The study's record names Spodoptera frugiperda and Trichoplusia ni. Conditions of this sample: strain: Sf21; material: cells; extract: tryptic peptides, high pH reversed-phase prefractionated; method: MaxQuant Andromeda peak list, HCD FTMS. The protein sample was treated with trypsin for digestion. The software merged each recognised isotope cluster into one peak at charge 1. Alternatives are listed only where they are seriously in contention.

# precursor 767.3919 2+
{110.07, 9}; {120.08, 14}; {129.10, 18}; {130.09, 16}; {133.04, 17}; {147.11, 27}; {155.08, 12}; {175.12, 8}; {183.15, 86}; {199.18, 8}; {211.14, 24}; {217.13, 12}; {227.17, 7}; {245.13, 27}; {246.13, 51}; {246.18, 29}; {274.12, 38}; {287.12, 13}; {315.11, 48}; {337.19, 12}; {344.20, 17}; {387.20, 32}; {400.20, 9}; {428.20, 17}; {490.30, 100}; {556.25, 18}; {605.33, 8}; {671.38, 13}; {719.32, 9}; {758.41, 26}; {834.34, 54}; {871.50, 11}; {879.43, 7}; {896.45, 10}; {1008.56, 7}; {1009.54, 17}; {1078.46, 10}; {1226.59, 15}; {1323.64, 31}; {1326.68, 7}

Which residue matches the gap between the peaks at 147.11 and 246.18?
The step is 99.07; valine (V) has residue mass 99.07 and matches it.

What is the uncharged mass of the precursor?
1532.769 Da, calculated as (m/z − 1.00728) × 2.

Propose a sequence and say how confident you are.
PLPGC(+57.02)LQYDPFVK (prob. 99%)

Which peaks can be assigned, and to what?
imm. F 120.08
y1-H2O 129.10
y1-NH3 130.09
imm. C(cam) 133.04
y1 147.11
PG internal 155.08
a2 183.15
b2 211.14
PF-CO internal 217.13
PF internal 245.13
C(+57.02)L-CO internal 246.13
y2 246.18
C(+57.02)L internal 274.12
PGC(+57.02) internal 315.11
PFV internal 344.20
LPGC(+57.02) internal 428.20
y4 490.30
PGC(+57.02)LQ internal 556.25
y5 605.33
PGC(+57.02)LQY internal 719.32
y7-NH3 879.43
y7 896.45
y10 1226.59
y11 1323.64

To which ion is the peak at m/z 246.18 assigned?
The signal at m/z 246.18 corresponds to y2, namely the last 2 residues (VK), charge 1+.

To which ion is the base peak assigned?
m/z 490.30, ion y4, the last 4 residues (PFVK), charge 1+.